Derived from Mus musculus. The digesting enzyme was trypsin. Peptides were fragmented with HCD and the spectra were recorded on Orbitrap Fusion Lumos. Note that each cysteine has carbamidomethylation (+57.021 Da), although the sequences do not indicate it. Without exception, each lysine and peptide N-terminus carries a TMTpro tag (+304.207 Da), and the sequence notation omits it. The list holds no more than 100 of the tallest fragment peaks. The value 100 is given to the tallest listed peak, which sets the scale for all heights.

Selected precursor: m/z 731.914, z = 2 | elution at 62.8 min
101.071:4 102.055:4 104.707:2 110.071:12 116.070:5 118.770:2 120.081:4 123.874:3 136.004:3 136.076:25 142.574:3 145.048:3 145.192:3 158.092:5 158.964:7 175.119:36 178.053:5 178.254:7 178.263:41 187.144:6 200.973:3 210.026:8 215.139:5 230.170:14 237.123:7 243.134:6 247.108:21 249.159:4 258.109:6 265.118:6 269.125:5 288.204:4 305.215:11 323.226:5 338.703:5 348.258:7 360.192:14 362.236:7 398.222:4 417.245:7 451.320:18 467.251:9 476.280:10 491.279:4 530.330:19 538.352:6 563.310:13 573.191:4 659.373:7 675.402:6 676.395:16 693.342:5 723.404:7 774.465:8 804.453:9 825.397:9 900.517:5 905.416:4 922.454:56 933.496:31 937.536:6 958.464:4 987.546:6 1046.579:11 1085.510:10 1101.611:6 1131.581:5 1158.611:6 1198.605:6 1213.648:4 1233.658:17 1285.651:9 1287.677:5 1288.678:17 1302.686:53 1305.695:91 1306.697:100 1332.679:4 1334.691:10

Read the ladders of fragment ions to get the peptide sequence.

The precursor ion (m/z 731.914, charge 2+) has a neutral mass of 1461.813 Da.

The y ladder begins at 19.018 (water plus a proton) and is read from the C-terminus:
y1 175.119: +156.101 = R
y3 417.245: +242.126 = a gap that may be E + L/I (this step gives no order)
y4 530.330: +113.085 = L/I
y5 659.373: +129.043 = E
y7 900.517: +241.144 = a gap that may be L/I + Q (this step gives no order)
y8 987.546: +87.029 = S
The last y ion falls 475.27 short of MH+, which corresponds to a gap that may be G + N, after taking off the terminal +304.21 (this step gives no order)

b series, reading in from the N-terminus, initial value a proton (1.007):
b1 362.236: +361.229 = G with the terminal +304.21
b2 476.280: +114.044 = N
b3 563.310: +87.030 = S
b4 676.395: +113.085 = L/I
b5 804.453: +128.058 = Q
b6 933.496: +129.043 = E
b7 1046.579: +113.083 = L/I
The gap from the last b ion to the whole peptide (MH+, less water) is 398.23, which corresponds to a stretch that the mass alone does not identify

That gives GNSLQEL{242.126}R; these steps do not settle the rest. Read L as L or I.

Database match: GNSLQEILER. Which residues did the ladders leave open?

LE weighs 242.127, for the gap of 242.126.
Peptide mass: 1461.811 Da (calculated).

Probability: 99%
Matched peaks: 101.071 immonium Q | 102.055 immonium E | 158.092 y1-NH3 | 175.119 y1 | 305.215 intact tag | 362.236 b1 | 417.245 y3 | 476.280 b2 | 530.330 y4 | 563.310 b3 | 659.373 y5 | 676.395 b4 | 723.404 prec-NH3++ | 804.453 b5 | 900.517 y7 | 933.496 b6 | 987.546 y8 | 1046.579 b7